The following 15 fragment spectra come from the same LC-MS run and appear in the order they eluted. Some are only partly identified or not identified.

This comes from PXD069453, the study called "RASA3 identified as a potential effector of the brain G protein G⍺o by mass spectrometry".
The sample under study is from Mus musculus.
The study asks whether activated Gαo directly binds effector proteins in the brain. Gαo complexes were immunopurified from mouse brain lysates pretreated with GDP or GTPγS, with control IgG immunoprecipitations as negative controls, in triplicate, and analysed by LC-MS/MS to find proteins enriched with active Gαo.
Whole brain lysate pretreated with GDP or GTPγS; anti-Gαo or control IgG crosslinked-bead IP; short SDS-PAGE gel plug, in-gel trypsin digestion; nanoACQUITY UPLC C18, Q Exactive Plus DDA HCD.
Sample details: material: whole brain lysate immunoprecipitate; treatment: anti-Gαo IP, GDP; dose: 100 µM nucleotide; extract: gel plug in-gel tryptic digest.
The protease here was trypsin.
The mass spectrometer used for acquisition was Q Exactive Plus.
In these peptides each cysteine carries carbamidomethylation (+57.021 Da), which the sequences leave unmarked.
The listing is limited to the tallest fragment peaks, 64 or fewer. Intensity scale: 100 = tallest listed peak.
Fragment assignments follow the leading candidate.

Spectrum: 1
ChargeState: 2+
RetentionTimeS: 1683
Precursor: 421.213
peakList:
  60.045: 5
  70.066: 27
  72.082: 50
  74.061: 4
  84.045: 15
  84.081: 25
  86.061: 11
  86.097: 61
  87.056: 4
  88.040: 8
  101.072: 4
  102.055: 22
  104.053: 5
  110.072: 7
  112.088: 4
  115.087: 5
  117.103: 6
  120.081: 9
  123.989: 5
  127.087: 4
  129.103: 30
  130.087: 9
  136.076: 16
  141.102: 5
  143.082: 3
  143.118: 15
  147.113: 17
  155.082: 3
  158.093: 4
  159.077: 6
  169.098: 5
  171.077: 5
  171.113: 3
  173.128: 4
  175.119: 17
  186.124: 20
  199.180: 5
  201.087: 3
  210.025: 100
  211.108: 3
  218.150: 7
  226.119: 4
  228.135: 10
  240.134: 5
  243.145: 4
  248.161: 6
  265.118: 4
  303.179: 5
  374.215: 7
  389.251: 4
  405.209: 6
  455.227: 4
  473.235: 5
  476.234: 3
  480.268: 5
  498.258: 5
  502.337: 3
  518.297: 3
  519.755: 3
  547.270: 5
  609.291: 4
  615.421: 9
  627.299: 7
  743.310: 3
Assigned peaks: none
Possible peptides: no reliable match
Precursor neutral mass: 840.411 Da

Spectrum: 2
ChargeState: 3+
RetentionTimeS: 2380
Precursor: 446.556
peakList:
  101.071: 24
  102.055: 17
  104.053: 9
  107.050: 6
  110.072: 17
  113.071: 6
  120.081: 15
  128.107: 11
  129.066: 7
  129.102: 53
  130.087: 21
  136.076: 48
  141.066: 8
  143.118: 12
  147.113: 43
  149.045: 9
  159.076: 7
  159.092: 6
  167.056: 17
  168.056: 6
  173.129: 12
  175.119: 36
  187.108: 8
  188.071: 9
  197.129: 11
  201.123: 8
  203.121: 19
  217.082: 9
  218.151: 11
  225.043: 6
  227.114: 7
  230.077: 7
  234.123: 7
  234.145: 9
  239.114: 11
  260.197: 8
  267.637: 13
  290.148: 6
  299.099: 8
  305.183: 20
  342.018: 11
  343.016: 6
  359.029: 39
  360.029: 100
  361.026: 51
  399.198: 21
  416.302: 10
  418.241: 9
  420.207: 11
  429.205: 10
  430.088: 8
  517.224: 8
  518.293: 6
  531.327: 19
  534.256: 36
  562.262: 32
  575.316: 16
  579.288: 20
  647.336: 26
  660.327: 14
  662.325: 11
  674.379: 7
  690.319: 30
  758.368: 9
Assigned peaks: none
Possible peptides: unidentified
Precursor neutral mass: 1336.646 Da

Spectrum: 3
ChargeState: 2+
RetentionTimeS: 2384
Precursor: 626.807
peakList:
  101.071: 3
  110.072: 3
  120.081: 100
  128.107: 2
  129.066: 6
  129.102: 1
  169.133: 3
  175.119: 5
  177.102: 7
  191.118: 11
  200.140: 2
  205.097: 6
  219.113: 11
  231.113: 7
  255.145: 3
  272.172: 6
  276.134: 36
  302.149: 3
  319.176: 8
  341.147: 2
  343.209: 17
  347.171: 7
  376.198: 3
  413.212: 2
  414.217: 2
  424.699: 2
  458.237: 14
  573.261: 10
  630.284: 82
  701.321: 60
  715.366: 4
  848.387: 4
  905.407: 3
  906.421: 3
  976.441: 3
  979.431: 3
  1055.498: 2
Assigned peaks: none
Possible peptides: not identified
Precursor neutral mass: 1251.599 Da

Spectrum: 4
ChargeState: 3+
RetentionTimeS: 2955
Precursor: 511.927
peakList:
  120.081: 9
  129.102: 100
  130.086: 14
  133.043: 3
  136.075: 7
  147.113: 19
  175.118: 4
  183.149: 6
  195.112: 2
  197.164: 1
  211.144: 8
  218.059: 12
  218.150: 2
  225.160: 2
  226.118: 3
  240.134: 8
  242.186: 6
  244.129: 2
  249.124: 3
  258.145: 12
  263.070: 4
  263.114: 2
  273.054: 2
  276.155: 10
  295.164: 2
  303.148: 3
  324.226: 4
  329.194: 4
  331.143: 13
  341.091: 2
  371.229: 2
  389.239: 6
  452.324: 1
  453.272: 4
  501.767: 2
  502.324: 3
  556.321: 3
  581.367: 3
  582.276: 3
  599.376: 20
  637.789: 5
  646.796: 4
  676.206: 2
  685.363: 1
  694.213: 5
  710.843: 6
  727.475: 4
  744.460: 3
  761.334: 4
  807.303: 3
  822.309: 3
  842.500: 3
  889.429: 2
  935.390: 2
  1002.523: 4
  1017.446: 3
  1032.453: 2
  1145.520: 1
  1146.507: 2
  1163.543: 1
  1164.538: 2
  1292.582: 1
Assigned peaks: none
Possible peptides: unknown
Precursor neutral mass: 1532.759 Da

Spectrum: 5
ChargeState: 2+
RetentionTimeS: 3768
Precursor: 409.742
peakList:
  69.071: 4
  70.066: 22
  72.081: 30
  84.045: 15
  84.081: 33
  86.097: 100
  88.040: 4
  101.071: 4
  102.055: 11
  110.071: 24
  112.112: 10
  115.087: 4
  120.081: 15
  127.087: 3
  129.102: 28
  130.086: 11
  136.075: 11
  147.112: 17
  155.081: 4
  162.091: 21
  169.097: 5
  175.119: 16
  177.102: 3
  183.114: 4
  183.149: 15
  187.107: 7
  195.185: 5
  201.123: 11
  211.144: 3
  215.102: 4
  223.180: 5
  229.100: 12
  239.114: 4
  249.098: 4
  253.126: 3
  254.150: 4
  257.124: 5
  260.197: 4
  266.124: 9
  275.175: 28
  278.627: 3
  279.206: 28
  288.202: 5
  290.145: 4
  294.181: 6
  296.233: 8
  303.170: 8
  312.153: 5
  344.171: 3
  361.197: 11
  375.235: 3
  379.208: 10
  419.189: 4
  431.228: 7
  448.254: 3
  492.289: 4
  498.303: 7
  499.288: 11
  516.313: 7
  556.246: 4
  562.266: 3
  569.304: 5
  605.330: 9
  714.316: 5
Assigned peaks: none
Possible peptides: not identified
Precursor neutral mass: 817.469 Da
Seems to contain ions of: HQLLEADISAHEDR (4+), giving y1 (175.119), b2 (266.124), y2 (290.145), b3 (379.208), y3 (419.189), b4 (492.289), y4 (556.246), y6 (714.316)

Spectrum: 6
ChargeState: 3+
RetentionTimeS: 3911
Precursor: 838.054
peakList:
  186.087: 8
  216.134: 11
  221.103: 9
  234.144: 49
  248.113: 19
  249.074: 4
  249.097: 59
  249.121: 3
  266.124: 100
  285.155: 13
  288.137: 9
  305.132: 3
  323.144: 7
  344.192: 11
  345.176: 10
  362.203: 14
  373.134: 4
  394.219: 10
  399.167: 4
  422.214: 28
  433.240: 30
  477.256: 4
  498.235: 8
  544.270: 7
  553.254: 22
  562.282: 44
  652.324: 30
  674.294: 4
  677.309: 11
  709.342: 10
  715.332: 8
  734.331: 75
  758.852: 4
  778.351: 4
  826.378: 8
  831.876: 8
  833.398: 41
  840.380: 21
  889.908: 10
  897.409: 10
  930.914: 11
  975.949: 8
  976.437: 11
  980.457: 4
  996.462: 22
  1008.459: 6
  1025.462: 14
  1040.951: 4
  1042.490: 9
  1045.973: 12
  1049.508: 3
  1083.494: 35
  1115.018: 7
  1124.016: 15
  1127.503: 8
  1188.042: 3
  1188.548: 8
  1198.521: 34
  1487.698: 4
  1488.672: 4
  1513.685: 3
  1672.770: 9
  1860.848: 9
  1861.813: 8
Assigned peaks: none
Possible peptides: no confident match
Precursor neutral mass: 2511.140 Da

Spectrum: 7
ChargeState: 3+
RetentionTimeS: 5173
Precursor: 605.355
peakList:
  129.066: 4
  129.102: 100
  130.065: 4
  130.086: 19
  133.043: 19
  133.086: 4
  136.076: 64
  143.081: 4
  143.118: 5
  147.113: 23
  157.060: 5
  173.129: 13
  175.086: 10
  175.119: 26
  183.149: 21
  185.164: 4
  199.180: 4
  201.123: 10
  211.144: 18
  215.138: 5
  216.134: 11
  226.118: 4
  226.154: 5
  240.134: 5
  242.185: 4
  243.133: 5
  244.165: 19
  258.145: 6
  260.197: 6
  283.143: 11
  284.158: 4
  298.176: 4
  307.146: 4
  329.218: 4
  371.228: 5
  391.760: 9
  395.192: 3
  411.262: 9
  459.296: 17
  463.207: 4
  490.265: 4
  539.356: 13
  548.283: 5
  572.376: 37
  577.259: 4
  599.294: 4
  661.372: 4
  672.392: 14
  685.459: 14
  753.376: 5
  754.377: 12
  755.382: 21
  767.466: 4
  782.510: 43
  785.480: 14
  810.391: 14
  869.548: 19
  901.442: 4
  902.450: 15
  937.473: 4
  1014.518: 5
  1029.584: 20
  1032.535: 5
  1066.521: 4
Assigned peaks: none
Possible peptides: not identified
Precursor neutral mass: 1813.043 Da

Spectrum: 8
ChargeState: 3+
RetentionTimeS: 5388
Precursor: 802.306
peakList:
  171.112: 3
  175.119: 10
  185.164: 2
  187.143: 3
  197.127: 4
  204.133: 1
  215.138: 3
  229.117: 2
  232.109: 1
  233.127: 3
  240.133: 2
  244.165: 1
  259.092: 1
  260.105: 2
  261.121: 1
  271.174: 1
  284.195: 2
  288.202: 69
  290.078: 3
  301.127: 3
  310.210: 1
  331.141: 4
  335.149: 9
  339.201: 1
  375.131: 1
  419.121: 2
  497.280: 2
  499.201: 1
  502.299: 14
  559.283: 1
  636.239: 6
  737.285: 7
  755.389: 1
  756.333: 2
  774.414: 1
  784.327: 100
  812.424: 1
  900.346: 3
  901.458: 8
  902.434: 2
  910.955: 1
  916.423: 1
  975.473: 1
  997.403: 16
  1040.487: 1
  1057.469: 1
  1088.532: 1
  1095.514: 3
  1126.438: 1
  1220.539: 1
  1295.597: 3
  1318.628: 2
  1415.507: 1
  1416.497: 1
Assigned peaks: y1 +R (175.119), y2 +C (335.149), y5 +GED (636.239), y6 +T (737.285), y7 +Y (900.346), y8 +P (997.403), y8++ (499.201), y9 +E (1126.438), y11 +CE (1415.507), b2 +GL (171.112), b3 +C (331.141)
Possible peptides:
- GLCVDGECVCEEPYTGEDCR (99%)
Monoisotopic mass: 2403.9076 Da; Precursor neutral mass: 2403.896 Da

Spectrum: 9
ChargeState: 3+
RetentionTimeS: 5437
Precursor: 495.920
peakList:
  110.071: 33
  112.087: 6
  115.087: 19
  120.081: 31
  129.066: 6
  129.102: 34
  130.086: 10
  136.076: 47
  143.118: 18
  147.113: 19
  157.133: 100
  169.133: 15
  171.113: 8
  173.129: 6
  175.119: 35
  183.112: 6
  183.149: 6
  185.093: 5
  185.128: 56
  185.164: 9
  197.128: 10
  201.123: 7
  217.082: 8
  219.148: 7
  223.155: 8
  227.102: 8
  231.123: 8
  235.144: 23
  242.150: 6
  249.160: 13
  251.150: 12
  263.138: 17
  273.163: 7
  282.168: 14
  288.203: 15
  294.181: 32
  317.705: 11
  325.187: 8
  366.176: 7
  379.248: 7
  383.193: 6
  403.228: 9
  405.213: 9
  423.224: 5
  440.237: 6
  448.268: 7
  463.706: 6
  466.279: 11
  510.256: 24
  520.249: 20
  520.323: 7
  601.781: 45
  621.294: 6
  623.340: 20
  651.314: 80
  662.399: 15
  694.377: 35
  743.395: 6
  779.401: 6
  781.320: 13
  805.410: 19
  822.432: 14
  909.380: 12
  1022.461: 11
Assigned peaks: y1 +R (175.119), y6++ (463.706), y7++ +L (520.249), y8++ +Y (601.781), y9++ +V (651.314), b2 +AI (185.128), y4-NH3 (621.294), y5-NH3 (781.320), y6-NH3 (909.380), y7-NH3 (1022.461), a2 (157.133), int. VY-CO (235.144), int. LQ (242.150), int. VY (263.138), int. YLQ (405.213), Imm-R-NH3 (112.087), Imm-F (120.081), Imm-Y (136.076)
Possible peptides:
- AIVYLQCCFRR (95%)
Monoisotopic mass: 1484.7381 Da; Precursor neutral mass: 1484.738 Da

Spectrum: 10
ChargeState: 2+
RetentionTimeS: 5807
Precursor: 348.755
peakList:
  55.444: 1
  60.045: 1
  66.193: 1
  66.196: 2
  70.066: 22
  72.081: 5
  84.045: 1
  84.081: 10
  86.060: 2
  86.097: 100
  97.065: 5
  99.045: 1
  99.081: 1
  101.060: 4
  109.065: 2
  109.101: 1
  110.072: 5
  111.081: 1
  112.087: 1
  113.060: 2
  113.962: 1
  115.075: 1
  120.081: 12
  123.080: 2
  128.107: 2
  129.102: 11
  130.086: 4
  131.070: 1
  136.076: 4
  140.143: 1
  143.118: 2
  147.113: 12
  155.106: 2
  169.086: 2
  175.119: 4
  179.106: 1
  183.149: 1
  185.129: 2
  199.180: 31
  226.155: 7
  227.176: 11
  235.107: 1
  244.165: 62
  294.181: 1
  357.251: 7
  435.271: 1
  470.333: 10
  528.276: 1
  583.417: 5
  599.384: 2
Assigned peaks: none
Possible peptides: unidentified
Precursor neutral mass: 695.495 Da

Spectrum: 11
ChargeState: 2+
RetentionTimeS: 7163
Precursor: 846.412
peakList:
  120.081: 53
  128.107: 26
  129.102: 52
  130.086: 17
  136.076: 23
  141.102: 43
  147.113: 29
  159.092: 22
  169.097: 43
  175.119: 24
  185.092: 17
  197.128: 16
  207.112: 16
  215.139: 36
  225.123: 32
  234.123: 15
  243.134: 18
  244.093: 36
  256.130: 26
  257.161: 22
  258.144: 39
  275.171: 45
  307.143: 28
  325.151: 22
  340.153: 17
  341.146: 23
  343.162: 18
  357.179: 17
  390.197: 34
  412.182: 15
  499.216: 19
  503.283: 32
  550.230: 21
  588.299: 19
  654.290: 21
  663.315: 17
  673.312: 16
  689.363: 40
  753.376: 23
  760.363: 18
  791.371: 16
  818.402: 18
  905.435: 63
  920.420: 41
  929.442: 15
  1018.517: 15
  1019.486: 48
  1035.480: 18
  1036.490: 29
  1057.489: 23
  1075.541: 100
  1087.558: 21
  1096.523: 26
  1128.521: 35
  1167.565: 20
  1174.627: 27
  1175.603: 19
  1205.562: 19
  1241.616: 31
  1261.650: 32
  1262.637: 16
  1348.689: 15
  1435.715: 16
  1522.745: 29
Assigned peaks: none
Possible peptides: no peptide assigned
Precursor neutral mass: 1690.809 Da

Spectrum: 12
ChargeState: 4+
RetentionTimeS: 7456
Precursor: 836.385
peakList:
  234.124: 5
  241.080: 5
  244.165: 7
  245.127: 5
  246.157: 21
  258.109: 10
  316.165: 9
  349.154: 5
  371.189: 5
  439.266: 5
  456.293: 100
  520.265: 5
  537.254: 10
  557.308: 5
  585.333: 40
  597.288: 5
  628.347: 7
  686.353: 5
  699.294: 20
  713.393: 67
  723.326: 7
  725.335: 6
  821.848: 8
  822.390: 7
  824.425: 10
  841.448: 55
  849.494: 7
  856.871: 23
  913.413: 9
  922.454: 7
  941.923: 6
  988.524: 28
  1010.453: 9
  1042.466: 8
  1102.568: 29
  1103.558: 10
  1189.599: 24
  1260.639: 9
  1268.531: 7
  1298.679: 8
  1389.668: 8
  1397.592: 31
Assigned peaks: y2 +AR (246.157), y4 +PI (456.293), y5 +E (585.333), y6 +Q (713.393), y7 +Q (841.448), y8 +F (988.524), y9 +N (1102.568), y10 +S (1189.599), y11 +A (1260.639), y12 +E (1389.668), b4 (537.254), b6 +GE (723.326), b7 +V (822.390), b9 +GM (1010.453), b11 +EE (1268.531), b12 +E (1397.592), b12++ (699.294), b15++ +PFA (856.871), b16++ +L (913.413), b17++ +G (941.923), y4-NH3 (439.266), y7-NH3 (824.425), int. PF (245.127), int. QE (258.109), int. PFA (316.165), int. SNF (349.154), int. PFALGA (557.308)
Possible peptides:
- QRDHGEVGMEEEPFALGAEASNFQQEPIAR (90%)
Monoisotopic mass: 3341.5371 Da; Precursor neutral mass: 3341.511 Da

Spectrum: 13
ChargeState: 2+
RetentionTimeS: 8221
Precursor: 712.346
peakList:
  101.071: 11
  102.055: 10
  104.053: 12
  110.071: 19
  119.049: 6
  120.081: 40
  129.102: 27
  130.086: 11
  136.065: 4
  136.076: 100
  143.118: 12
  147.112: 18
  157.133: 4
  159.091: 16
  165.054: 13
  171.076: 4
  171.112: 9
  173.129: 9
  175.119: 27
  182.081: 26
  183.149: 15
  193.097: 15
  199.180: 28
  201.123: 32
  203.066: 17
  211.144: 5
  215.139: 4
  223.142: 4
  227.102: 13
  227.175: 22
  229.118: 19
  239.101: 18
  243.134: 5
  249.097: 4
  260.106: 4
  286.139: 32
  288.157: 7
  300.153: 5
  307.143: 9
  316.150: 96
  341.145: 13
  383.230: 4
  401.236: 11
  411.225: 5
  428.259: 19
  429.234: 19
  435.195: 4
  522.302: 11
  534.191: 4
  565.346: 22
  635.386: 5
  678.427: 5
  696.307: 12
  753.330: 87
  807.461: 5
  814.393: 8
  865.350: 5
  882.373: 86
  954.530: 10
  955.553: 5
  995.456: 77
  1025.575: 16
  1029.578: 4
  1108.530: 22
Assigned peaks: y1 +R (175.119), y8 (882.373), y9 +I (995.456), y10 +L (1108.530), b2 +SL (201.123), b3 +D (316.150), b4 +L (429.234), y8-NH3 (865.350), b4-H2O (411.225), a2 (173.129), a3 (288.157), a4 (401.236), Imm-E (102.055)
Possible peptides:
- SLDLISTTSEDSR (60%)
- other (40%)
Precursor neutral mass: 1422.677 Da

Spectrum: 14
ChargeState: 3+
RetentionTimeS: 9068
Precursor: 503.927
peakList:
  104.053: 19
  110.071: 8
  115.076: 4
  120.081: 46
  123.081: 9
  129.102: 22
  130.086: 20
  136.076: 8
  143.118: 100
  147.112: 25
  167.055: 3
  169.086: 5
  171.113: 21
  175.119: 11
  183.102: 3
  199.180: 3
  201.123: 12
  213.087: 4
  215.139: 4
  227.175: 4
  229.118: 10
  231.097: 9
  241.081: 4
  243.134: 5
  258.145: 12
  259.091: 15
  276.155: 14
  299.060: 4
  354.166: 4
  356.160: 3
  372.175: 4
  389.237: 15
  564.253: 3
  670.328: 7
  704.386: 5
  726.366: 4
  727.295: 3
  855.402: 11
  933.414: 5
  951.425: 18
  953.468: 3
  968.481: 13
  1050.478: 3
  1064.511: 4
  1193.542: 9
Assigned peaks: none
Possible peptides: not identified
Precursor neutral mass: 1508.759 Da

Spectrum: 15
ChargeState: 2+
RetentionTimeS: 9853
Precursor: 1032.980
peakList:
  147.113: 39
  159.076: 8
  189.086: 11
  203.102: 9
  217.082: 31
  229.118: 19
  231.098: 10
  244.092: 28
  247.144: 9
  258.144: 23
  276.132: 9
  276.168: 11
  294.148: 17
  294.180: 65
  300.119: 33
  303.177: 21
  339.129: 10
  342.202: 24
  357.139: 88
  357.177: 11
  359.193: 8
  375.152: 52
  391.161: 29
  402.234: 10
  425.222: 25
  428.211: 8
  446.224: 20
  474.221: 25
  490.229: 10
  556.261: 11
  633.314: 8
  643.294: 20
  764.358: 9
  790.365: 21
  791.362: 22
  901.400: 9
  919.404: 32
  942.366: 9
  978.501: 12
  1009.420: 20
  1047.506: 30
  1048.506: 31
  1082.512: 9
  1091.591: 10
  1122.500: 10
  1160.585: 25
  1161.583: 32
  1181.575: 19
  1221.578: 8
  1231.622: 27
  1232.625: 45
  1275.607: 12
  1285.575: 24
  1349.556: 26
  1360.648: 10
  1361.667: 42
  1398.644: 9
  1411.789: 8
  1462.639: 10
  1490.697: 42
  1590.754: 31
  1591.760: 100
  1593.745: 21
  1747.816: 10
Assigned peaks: y1 +K (147.113), y2 +M[Oxidation] (294.148), y7 (942.366), y10 +YLM (1349.556), y11 +L (1462.639), b2 +VF (247.144), b4 +QD (490.229), y3-CH4SO (359.193), y9-CH4SO (1122.500), y11-CH4SO (1398.644), y14-NH3++ (901.400), b10-NH3 (1221.578)
Possible peptides:
- VFQDLLYLMDWM[Oxidation]AEM[Oxidation]K (85%)
- other (15%)
Monoisotopic mass: 2063.9406 Da; Precursor neutral mass: 2063.945 Da